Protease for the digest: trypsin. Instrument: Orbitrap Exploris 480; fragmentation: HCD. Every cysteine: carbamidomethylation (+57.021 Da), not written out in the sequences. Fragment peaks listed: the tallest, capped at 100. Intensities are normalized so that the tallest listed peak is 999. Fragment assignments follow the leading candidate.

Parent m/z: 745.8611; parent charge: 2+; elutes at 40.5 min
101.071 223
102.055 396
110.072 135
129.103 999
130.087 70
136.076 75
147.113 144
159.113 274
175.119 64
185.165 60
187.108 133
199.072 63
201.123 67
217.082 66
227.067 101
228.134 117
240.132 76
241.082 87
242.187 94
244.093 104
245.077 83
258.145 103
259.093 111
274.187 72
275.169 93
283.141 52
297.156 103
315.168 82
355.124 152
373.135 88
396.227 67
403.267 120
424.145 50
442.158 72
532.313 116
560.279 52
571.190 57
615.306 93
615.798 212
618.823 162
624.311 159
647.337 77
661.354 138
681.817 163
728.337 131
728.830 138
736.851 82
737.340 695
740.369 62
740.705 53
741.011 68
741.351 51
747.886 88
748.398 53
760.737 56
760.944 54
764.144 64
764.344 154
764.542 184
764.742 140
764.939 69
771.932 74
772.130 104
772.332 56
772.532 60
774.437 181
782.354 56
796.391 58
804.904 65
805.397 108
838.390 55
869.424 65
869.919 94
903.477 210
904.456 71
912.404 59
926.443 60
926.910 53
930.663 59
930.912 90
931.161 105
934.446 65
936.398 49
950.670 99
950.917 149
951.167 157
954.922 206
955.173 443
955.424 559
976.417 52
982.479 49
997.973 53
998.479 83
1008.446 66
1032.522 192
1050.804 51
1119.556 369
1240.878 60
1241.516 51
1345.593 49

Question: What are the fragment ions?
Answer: y_1-H2O+ at 129.103, precursor-NH3++ at 737.340, a_1+ at 102.055, y_9+ at 1119.556, Q immonium at 101.071, y_10-NH3++ at 615.798, y_7+ at 903.477, y_8+ at 1032.522, y_6+ at 774.437, y_10++ at 624.311, b_3-NH3+ at 355.124, y_1+ at 147.113, y_5+ at 661.354, y_3+ at 403.267, y_4+ at 532.313, b_2+ at 244.093, y_2-NH3+ at 258.145, b_2-NH3+ at 227.067, y_10-H2O++ at 615.306, y_2+ at 275.169, precursor-H2O++ at 736.851, b_4-NH3+ at 442.158, y_1-NH3+ at 130.087, y_9++ at 560.279

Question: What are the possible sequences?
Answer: ENQSEELEEKQK (probable)

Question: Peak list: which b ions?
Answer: b2.

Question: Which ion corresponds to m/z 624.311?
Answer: It is y_10++ at m/z 624.311: the last 10 residues (QSEELEEKQK), charge 2+.